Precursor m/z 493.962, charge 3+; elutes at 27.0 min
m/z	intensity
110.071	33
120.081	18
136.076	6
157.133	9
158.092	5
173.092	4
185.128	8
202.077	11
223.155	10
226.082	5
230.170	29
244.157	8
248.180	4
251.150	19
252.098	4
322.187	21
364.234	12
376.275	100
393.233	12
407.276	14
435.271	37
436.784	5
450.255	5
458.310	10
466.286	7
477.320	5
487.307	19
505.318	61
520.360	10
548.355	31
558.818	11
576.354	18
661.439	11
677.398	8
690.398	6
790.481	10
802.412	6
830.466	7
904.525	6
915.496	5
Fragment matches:
y1	376.275
y2	505.318
y3	576.354
y4	690.398
b2	185.128
b4	435.271
b5	548.355
b6	661.439
b7	790.481
b8	904.525
y2-H2O	487.307
y2-H2O^2+	244.157
y5-NH3	802.412
y6-NH3	915.496
a2	157.133
a4	407.276
a5	520.360
internal LH-CO	223.155
internal LH	251.150
internal ALH	322.187
internal LHI	364.234
internal LHII	477.320
H immonium	110.071
cleaved tag	230.170
Rank 1: IALHIIENAEK[TMT6plex] 0.98
PTMs: a TMT 6/10/11-plex tag on K11; Precursor neutral mass: 1478.864 Da

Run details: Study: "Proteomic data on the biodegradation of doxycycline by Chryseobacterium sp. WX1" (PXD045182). The biological material was derived from Chryseobacterium sp. P567. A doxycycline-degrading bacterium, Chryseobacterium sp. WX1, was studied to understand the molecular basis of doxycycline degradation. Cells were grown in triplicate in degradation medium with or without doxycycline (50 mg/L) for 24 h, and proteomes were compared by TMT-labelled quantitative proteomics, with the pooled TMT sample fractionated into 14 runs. Conditions of this sample: strain: WX1; material: cells; time: 24 h; medium: doxycycline degradation medium. Protein digestion was performed with trypsin. Instrument: Orbitrap Exploris 480, HCD.